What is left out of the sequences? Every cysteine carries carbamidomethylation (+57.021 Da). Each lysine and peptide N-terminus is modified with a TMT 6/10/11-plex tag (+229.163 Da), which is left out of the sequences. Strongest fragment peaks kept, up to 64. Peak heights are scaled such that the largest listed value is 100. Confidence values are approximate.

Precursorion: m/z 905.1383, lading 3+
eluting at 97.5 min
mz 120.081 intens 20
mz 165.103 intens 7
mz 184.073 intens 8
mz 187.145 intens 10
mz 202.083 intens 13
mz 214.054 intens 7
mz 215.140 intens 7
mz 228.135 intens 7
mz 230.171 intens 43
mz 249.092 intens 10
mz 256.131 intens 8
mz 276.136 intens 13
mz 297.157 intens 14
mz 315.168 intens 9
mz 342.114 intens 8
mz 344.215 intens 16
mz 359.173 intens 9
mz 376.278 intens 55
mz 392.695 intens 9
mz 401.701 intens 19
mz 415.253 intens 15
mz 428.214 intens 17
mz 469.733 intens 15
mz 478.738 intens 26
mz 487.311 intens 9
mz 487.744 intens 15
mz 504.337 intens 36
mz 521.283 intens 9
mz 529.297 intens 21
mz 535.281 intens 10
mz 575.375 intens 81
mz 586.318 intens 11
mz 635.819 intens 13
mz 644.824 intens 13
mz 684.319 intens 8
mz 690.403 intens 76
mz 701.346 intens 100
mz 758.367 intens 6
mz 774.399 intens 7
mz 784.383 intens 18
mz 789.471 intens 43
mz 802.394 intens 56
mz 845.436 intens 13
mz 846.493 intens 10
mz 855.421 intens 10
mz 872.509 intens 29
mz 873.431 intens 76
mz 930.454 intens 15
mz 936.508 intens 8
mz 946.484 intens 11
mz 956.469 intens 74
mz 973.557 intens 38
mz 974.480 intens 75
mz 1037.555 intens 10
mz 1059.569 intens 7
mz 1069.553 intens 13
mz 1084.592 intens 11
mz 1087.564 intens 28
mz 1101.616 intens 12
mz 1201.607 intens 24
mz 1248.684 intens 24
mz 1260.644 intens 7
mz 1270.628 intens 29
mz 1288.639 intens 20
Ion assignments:
* 376.278 = y1 +K
* 504.337 = y2 +Q
* 575.375 = y3 +A
* 690.403 = y4 +D
* 789.471 = y5 +V
* 936.508 = y6 +M(+15.99)
* 1037.555 = y7 +T
* 344.215 = b1 +N
* 415.253 = b2 +A
* 529.297 = b3 +N
* 586.318 = b4 +G
* 701.346 = b5 +D
* 802.394 = b6 +T
* 873.431 = b7 +A
* 974.480 = b8 +T
* 1087.564 = b9 +L
* 1201.607 = b10 +N
* 1288.639 = b11 +S
* 487.311 = y2-NH3
* 872.509 = y6-CH4SO
* 973.557 = y7-CH4SO
* 1101.616 = y8-CH4SO
* 1248.684 = y9-CH4SO
* 684.319 = b5-NH3
* 784.383 = b6-H2O
* 855.421 = b7-H2O
* 956.469 = b8-H2O
* 1069.553 = b9-H2O
* 1270.628 = b11-H2O
* 774.399 = a6
* 845.436 = a7
* 946.484 = a8
* 1059.569 = a9
* 1260.644 = a11
* 184.073 = NS-H2O internal
* 187.145 = TL-CO internal
* 202.083 = NS internal
* 215.140 = TL internal
* 228.135 = LN internal
* 249.092 = TM(+15.99) internal
* 276.136 = FQ internal
* 297.157 = LNS-H2O internal
* 315.168 = LNS internal
* 120.081 = imm F
* 230.171 = cleaved tag
Rank 1: NANGDTATLNSIFQTM(+15.99)VDAQK
Posterior probability: 99%
Other candidates: -
PTMs: oxidation on M16
Calculated monoisotopic mass: 2712.3794 Da
Mass error: +5.0 ppm
Explained intensity: 84%
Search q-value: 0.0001
Protein: ABC transporter substrate-binding protein (Dhaf_1947, B8FR72)
Location: 75-95
Precursor neutral mass: 2712.393 Da
Order taken from the database: I12-Q14

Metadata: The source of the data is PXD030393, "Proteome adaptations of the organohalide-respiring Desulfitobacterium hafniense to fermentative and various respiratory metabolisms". Sample origin: Desulfitobacterium hafniense DCB-2. Sample details: strain: DCB-2; material: cells; extract: OFF-Gel peptide fraction; fraction: 01. Protease used: trypsin. MS2 spectra: HCD, acquired on Orbitrap Fusion Lumos.